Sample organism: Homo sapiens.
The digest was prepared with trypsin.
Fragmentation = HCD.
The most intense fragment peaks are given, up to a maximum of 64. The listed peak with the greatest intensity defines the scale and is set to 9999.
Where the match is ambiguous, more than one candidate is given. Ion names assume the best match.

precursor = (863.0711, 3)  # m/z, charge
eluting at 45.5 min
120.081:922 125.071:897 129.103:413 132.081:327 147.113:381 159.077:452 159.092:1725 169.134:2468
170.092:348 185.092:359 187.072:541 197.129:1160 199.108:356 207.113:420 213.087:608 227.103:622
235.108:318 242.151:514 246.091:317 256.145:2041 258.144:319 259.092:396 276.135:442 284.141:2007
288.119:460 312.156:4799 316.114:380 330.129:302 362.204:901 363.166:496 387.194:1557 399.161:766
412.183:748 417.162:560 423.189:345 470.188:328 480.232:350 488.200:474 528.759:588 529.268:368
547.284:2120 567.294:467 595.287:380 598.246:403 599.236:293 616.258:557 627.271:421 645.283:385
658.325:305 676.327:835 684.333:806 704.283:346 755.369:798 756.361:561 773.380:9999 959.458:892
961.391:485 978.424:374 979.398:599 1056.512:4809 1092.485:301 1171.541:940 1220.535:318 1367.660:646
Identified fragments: {"120.081": "immonium F", "129.103": "y1-H2O", "147.113": "y1", "159.077": "b2", "159.092": "immonium W", "169.134": "int. PV-CO", "185.092": "int. DP-CO", "187.072": "int. GE", "197.129": "int. PV", "199.108": "int. PE-CO", "207.113": "int. SF-CO", "213.087": "int. DP", "227.103": "int. PE", "235.108": "int. SF", "242.151": "int. LQ", "256.145": "int. PW-CO", "258.144": "y2-NH3", "259.092": "int. EE", "284.141": "int. PW", "288.119": "b3", "312.156": "int. PVD", "316.114": "int. GEE", "330.129": "int. EEA", "362.204": "y3", "363.166": "int. QSF", "387.194": "y7^2", "412.183": "int. PEGQ", "417.162": "b4", "470.188": "b5-H2O", "480.232": "y8^2", "488.200": "b5", "528.759": "y9^2", "529.268": "y5-H2O", "547.284": "y5", "595.287": "int. PVDPW", "598.246": "b6-H2O", "599.236": "b6-NH3", "616.258": "b6", "627.271": "int. PEGQSQ", "676.327": "y6", "684.333": "y12^2", "755.369": "y7-H2O", "773.380": "y7", "959.458": "y8", "961.391": "b9-H2O", "979.398": "b9", "1056.512": "y9", "1092.485": "b10", "1171.541": "y10", "1220.535": "b11", "1367.660": "y12"}
Sequences that fit:
1. TGEEAQSFQ[+0.9840]LQPVDPWPEGQSQK (95%)
PTMs: deamidation on Q9
Backbone bonds with an ion: 16 of 22
From protein: Zinc finger and SCAN domain-containing protein 20 (ZSCAN20, P17040)